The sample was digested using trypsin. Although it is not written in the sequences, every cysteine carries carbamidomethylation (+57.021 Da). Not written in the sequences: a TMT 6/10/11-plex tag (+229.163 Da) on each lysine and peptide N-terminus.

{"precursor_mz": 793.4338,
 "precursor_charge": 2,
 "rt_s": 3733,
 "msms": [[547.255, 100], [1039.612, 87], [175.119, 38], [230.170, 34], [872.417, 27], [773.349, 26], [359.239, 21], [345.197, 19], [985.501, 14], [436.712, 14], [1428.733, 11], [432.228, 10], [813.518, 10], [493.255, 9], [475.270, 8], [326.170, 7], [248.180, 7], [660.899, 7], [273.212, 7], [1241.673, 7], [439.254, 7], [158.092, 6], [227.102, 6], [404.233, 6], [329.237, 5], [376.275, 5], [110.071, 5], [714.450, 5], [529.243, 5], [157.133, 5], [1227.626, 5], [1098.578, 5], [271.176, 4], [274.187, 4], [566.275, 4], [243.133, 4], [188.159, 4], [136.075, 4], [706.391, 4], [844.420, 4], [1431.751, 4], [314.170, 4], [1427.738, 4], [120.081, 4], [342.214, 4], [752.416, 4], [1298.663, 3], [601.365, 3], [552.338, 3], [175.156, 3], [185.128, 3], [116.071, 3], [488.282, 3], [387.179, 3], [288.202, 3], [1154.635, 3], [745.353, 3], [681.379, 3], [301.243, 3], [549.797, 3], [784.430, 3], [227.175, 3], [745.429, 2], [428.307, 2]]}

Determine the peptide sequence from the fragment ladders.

The precursor ion (m/z 793.4338, charge 2+) has a neutral mass of 1584.853 Da.

y series, read from the C-terminus, starting from water plus a proton (19.018):
y1 175.119: +156.101 = R
y2 288.202: +113.083 = L/I
y3 359.239: +71.037 = A
y4 488.282: +129.043 = E
y5 601.365: +113.083 = L/I
y6 714.450: +113.085 = L/I
y7 813.518: +99.068 = V
y9 1039.612: +226.094 = a gap, perhaps E + P
y10 1154.635: +115.023 = D
y11 1241.673: +87.038 = S
How far from the last y ion to MH+? 344.19 = D with the terminal +229.16

The b ladder begins at 1.007 (a proton) and is read from the N-terminus:
b1 345.197: +344.190 = D with the terminal +229.16
b2 432.228: +87.031 = S
b3 547.255: +115.027 = D
b5 773.349: +226.094 = a gap, perhaps E + P
b6 872.417: +99.068 = V
b7 985.501: +113.084 = L/I
b8 1098.578: +113.077 = L/I
b9 1227.626: +129.048 = E
b10 1298.663: +71.037 = A
Interval from the last b ion to the full peptide (MH+ less H2O): 269.19 = a gap, perhaps L/I + R

Partial sequence: DSD[226.094 Da]VLLEALR. L is written for L/I.

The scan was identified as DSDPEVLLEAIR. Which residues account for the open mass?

226.094 = PE (calculated 226.095)
Its calculated mass is 1584.856 Da, and the precursor gives 1584.853.

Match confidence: 99%
Fragment annotation: {"157.133": "internal AI-CO", "158.092": "y1-NH3", "175.119": "y1", "185.128": "internal AI", "227.102": "internal PE", "227.175": "internal LL", "230.170": "cleaved tag", "243.133": "internal LE", "271.176": "y2-NH3", "288.202": "y2", "314.170": "internal LEA", "326.170": "internal PEV", "342.214": "y3-NH3", "345.197": "b1", "359.239": "y3", "404.233": "a2", "432.228": "b2", "439.254": "internal PEVL", "488.282": "y4", "529.243": "b3-H2O", "547.255": "b3", "552.338": "internal PEVLL", "601.365": "y5", "681.379": "internal PEVLLE", "714.450": "y6", "745.353": "a5", "773.349": "b5", "784.430": "p-H2O^2", "813.518": "y7", "844.420": "a6", "872.417": "b6", "985.501": "b7", "1039.612": "y9", "1098.578": "b8", "1154.635": "y10", "1227.626": "b9", "1241.673": "y11", "1298.663": "b10"}